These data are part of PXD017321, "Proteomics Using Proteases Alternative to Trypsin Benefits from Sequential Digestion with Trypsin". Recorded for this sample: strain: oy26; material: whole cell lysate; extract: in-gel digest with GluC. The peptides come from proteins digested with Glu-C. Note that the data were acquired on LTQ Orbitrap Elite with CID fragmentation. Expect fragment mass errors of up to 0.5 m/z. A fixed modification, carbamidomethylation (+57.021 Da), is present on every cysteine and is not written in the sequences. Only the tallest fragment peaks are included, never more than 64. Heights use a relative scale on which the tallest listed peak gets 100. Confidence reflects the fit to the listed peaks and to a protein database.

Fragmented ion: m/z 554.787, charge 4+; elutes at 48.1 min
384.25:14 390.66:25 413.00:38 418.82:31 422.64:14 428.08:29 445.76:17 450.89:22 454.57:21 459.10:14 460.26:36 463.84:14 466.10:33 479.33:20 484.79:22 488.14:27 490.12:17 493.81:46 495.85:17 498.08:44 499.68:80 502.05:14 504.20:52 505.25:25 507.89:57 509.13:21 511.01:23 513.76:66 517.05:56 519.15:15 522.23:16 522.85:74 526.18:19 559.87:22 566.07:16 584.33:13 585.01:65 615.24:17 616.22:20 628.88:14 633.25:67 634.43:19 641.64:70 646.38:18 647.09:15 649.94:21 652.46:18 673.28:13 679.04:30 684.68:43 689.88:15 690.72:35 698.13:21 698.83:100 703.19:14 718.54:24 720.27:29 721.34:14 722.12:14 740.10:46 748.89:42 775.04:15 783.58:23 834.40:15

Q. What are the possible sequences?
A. VQRISDKVNQLNTSENKNE - 99%

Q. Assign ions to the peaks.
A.
* 384.25 = b3
* 463.84 = b8²⁺
* 466.10 = b12³⁺
* 504.20 = y4
* 584.33 = b5
* 585.01 = b10²⁺
* 633.25 = y5
* 634.43 = y5 iso1
* 641.64 = b11²⁺
* 698.83 = b12²⁺
* 720.27 = y6
* 721.34 = y6 iso1
* 748.89 = b13²⁺

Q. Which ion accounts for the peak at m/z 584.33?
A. m/z 584.33 represents b5, namely the first 5 residues (VQRIS), charge 1+.

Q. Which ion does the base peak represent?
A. For m/z 698.83, the assignment is b12²⁺: the first 12 residues (VQRISDKVNQLN), charge 2+.

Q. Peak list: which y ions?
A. y4, y5 and y6.

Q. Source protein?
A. ATP-dependent RNA helicase dbp5 (dbp5, Q09747), residues 22 to 40.